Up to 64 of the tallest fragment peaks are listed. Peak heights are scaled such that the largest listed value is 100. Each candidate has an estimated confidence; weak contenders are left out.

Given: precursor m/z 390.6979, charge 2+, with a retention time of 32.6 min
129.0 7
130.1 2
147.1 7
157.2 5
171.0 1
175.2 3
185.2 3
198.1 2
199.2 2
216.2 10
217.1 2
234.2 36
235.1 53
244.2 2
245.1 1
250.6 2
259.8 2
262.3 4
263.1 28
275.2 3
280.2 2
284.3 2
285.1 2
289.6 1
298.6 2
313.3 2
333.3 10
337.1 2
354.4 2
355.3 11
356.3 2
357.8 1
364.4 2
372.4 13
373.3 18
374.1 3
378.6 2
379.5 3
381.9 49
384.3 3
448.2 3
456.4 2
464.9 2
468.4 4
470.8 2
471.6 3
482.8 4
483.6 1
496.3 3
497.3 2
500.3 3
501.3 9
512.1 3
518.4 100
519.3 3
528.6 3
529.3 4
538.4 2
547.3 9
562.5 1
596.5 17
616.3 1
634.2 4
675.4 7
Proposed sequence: DFQGVSK, probability 95%
Modifications: none; Chemical formula: C34H53N9O12; Monoisotopic mass: 779.3814 Da; Precursor error: -0.2 ppm; Intensity explained: 68%; Cleavages seen: 4 of 6; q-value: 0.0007; Taxon: Staphylococcus aureus; Observed mass: 779.381 Da; Stretches of unproven order: D1-F2, Q3-G4
Explained peaks: 147.1 = y1+ | 216.2 = y2-H2O+ | 234.2 = y2+ | 235.1 = a2+ | 263.1 = b2+ | 333.3 = y3+ | 373.3 = b3-H2O+ or y4-NH3+ | 381.9 = p-H2O++ | 448.2 = b4+ | 500.3 = y5-H2O+ | 501.3 = y5-NH3+ | 518.4 = y5+ | 529.3 = b5-H2O+ | 547.3 = b5+

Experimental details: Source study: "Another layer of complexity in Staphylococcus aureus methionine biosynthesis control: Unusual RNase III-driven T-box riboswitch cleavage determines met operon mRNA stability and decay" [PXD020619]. Material from Staphylococcus aureus subsp. aureus str. Newman was analysed. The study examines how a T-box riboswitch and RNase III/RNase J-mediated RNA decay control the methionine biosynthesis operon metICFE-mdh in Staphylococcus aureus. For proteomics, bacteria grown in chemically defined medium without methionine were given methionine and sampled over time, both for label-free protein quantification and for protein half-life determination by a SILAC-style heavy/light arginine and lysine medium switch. Protein digestion was performed with trypsin. The data were collected using CID fragmentation. The fragment scans are low resolution (about ±0.5 m/z).